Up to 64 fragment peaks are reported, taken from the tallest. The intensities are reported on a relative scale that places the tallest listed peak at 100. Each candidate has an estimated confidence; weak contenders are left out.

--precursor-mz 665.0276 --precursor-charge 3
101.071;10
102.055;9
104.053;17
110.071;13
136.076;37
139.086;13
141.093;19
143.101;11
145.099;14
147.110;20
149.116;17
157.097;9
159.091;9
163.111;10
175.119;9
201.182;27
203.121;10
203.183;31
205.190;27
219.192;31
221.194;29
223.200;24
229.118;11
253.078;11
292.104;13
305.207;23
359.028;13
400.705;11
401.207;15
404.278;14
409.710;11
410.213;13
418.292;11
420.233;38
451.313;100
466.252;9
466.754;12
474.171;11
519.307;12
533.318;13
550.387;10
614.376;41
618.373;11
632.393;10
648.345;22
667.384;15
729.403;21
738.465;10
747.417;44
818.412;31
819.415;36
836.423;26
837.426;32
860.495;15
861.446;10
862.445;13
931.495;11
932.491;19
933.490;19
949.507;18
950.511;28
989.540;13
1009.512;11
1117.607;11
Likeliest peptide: (itraq8)-DLDSTILAMDYK(itraq8)
Certainty: 0.99
Mods: an iTRAQ 8-plex tag on the N-terminus and an iTRAQ 8-plex tag on K12 | Molecular formula: C74[13C]14H145N19[15N]2O28S | Precursor error: -4.5 ppm | Share of listed intensity explained: 32% | Backbone bonds with an ion: 8 of 11 | Neutral mass: 1992.061 Da | Residues the ladder does not order: S4-T5, L7-M9
Peak labels:
101.071;10 [unknown]
102.055;9 [unknown]
104.053;17 [imm(M)]
110.071;13 [unknown]
136.076;37 [imm(Y)]
139.086;13 [unknown]
141.093;19 [unknown]
143.101;11 [unknown]
145.099;14 [unknown]
147.110;20 [unknown]
149.116;17 [unknown]
157.097;9 [unknown]
159.091;9 [unknown]
163.111;10 [unknown]
175.119;9 [unknown]
201.182;27 [unknown]
203.121;10 [unknown]
203.183;31 [unknown]
205.190;27 [unknown]
219.192;31 [unknown]
221.194;29 [unknown]
223.200;24 [unknown]
229.118;11 [unknown]
253.078;11 [unknown]
292.104;13 [unknown]
305.207;23 [tag ion]
359.028;13 [unknown]
400.705;11 [unknown]
401.207;15 [unknown]
404.278;14 [unknown]
409.710;11 [unknown]
410.213;13 [unknown]
418.292;11 [unknown]
420.233;38 [b1]
451.313;100 [y1]
466.252;9 [unknown]
466.754;12 [unknown]
474.171;11 [unknown]
519.307;12 [unknown]
533.318;13 [b2]
550.387;10 [unknown]
614.376;41 [y2]
618.373;11 [unknown]
632.393;10 [unknown]
648.345;22 [b3]
667.384;15 [unknown]
729.403;21 [y3]
738.465;10 [unknown]
747.417;44 [unknown]
818.412;31 [b5-H2O]
819.415;36 [unknown]
836.423;26 [b5]
837.426;32 [unknown]
860.495;15 [unknown]
861.446;10 [unknown]
862.445;13 [unknown]
931.495;11 [unknown]
932.491;19 [unknown]
933.490;19 [unknown]
949.507;18 [b6]
950.511;28 [unknown]
989.540;13 [unknown]
1009.512;11 [unknown]
1117.607;11 [unknown]

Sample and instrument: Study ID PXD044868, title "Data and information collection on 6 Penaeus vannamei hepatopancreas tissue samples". The sample is from Penaeus vannamei. Experimental condition: material: hepatopancreas; treatment: white spot syndrome virus infection; time: 12 h post infection. Digestion: trypsin. The instrument in this experiment was Q Exactive HF.